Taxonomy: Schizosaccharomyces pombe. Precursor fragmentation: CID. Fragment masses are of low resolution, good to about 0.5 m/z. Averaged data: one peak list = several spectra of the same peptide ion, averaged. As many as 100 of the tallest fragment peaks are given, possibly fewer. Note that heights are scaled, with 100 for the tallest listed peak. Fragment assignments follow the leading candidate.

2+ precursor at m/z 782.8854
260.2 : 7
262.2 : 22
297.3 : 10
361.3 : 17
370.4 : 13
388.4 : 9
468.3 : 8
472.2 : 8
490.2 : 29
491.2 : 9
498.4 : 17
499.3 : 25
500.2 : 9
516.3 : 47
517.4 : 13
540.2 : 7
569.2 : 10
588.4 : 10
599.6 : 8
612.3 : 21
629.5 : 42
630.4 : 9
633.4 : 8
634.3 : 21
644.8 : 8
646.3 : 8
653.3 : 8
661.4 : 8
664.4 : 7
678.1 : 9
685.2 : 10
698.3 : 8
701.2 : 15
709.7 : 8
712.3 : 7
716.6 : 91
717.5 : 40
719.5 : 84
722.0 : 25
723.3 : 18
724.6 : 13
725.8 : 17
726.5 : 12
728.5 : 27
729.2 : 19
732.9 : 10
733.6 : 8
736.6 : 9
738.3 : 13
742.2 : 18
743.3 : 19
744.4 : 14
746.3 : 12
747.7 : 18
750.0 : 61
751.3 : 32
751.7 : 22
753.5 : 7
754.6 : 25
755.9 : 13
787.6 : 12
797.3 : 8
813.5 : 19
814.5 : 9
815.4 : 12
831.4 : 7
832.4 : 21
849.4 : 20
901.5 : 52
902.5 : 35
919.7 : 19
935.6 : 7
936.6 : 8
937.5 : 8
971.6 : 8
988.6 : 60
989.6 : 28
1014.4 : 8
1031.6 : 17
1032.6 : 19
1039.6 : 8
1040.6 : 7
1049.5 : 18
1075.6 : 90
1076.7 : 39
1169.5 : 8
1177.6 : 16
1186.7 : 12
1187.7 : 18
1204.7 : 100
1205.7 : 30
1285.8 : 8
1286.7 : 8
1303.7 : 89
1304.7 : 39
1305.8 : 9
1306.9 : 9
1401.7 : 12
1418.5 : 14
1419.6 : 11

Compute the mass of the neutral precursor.
1563.756 Da = 2 × (m/z − 1.00728).

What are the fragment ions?
- 1204.7: y11
- 716.6: y6
- 1075.6: y10
- 1303.7: y12
- 988.6: y9
- 901.5: y8
- 516.3: y4
- 629.5: y5
- 717.5: y6 13C
- 1304.7: y12 13C
- 1076.7: y10 13C
- 902.5: y8 13C
- 1205.7: y11 13C
- 490.2: b4
- 989.6: y9 13C
- 499.3: y4-NH3
- 262.2: b2
- 832.4: b8-NH3
- 849.4: b8
- 1049.5: b10
- 361.3: b3
- 498.4: y4-H2O
- 1177.6: b11
- 517.4: y4 13C
- 787.6: y7
- 1401.7: b13-NH3
- 630.4: y5 13C
- 491.2: b4 13C
- 388.4: y3
- 500.2: y4-NH3 13C
- 971.6: y9-NH3
- 646.3: b6-H2O
- 472.2: b4-H2O
- 936.6: b9
- 831.4: b8-H2O
- 664.4: b6
- 260.2: y2

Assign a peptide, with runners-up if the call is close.
#1 NM[Oxidation]VESSNASIQQLK [very high, 99%]

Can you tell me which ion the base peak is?
The ion y11 accounts for m/z 1204.7: the last 11 residues (ESSNASIQQLK), charge 1+.

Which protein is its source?
Uncharacterized calcium-binding protein C800.10c (SPBC800.10c, Q9HGL2), residues 608 to 621.